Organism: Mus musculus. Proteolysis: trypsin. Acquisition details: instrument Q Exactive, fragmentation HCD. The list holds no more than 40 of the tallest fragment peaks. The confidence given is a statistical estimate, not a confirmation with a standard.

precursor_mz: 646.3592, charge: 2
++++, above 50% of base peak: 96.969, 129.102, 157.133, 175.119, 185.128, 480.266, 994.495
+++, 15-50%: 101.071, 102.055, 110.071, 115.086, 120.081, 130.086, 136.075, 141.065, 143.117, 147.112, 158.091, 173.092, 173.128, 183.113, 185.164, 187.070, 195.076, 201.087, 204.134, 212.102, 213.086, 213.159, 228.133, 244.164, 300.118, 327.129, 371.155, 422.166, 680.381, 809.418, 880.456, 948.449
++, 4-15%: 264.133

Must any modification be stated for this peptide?
No, nothing to report.

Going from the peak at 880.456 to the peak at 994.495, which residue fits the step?
The gap comes to 114.039. The residue that fits is asparagine (N), residue mass 114.043.

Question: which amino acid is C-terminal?
Arginine, i.e. R.

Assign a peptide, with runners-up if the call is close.
ALLNAESLPAHR [0.99]

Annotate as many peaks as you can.
102.055,imm. E
110.071,imm. H
157.133,a2
158.091,y1-NH3
175.119,y1
185.128,b2
480.266,y4
680.381,y6
809.418,y7
880.456,y8
994.495,y9

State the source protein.
Exonuclease 3'-5' domain-containing protein 2 (Exd2, Q8VEG4), residues 537 to 548.

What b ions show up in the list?
b2.